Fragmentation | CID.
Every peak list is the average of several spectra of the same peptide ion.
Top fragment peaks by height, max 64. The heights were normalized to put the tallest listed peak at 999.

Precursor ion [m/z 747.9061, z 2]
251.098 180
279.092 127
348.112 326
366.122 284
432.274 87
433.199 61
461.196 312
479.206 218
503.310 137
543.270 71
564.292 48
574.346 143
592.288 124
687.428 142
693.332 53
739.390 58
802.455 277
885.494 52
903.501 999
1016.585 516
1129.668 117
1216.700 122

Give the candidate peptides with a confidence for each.
DYSLITDLAAALTK (0.99)

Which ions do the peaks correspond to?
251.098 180 a2
279.092 127 b2
348.112 326 b3-H2O
366.122 284 b3
432.274 87 y4
433.199 61 n/a
461.196 312 b4-H2O
479.206 218 b4
503.310 137 y5
543.270 71 n/a
564.292 48 a5
574.346 143 y6
592.288 124 b5
687.428 142 y7
693.332 53 b6
739.390 58 n/a
802.455 277 y8
885.494 52 y9-H2O
903.501 999 y9
1016.585 516 y10
1129.668 117 y11
1216.700 122 y12

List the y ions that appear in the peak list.
y4, y5, y6, y7, y8, y9, y10, y11 and y12.

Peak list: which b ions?
b2, b3, b4, b5 and b6.